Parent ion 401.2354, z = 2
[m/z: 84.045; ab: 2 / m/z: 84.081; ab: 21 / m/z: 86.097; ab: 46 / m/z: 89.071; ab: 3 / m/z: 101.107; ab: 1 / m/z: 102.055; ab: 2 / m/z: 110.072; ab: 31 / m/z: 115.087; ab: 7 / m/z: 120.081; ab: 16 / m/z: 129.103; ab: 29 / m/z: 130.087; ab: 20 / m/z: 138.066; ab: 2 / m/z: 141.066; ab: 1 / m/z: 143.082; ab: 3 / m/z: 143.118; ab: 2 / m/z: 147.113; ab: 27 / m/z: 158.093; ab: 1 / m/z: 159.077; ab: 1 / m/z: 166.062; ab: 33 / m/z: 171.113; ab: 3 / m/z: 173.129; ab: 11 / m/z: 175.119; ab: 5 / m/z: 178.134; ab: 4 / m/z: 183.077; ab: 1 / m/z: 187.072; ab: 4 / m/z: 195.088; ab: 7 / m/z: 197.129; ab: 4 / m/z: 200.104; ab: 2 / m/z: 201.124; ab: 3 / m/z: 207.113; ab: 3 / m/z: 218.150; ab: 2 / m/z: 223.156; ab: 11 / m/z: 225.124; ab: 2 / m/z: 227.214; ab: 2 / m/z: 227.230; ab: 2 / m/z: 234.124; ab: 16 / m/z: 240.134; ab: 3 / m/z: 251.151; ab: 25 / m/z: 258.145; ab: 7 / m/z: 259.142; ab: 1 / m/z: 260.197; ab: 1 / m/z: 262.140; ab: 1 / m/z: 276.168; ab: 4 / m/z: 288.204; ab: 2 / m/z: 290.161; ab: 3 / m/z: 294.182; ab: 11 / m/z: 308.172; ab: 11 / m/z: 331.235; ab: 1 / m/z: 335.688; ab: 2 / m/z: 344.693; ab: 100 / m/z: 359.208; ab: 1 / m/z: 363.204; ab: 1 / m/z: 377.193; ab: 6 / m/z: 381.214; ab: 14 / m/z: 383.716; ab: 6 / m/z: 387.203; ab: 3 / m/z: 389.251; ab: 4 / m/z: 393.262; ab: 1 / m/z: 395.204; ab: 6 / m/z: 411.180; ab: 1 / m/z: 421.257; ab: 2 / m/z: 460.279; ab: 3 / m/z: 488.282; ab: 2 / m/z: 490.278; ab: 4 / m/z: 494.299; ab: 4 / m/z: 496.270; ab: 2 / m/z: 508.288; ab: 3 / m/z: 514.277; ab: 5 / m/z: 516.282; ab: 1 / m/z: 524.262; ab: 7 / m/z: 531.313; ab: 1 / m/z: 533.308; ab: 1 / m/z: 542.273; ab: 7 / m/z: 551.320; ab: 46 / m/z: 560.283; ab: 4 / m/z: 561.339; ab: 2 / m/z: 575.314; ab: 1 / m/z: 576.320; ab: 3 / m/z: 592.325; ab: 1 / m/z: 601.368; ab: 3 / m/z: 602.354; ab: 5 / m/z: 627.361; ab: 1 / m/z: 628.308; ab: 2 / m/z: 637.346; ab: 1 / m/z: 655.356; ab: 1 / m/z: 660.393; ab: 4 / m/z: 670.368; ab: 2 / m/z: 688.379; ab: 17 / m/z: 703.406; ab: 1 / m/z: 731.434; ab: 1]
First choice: IHGISFK [99%]
PTMs: none
Mass error: +2.2 ppm
Bond coverage: 6 of 6
From protein: Large ribosomal subunit protein eL31 (rpl31, Q24JV3)
Protein's organism: Danio rerio
Measured neutral mass: 800.456 Da
Marked peaks:
- 84.081: Imm-K-NH3
- 86.097: Imm-L/I
- 101.107: Imm-K
- 110.072: Imm-H
- 120.081: Imm-F
- 129.103: y1-H2O
- 130.087: y1-NH3
- 143.118: int. GI-CO
- 147.113: y1
- 171.113: int. GI
- 173.129: int. IS-CO
- 195.088: int. HG
- 201.124: int. IS
- 223.156: a2
- 240.134: int. GIS-H2O
- 251.151: b2
- 258.145: int. GIS
- 290.161: b3-H2O
- 294.182: y2
- 308.172: b3
- 335.688: y6-H2O 2+
- 344.693: y6 2+
- 363.204: y3-H2O
- 381.214: y3
- 393.262: a4
- 395.204: int. HGIS
- 421.257: b4
- 490.278: b5-H2O
- 494.299: y4
- 508.288: b5
- 533.308: y5-H2O
- 551.320: y5
- 627.361: a6
- 637.346: b6-H2O
- 655.356: b6
- 670.368: y6-H2O
- 688.379: y6

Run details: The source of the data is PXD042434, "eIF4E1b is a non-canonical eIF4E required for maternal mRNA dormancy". The sample comes from Danio rerio. The enzyme used for digestion was trypsin. Tandem mass spectra were obtained by HCD.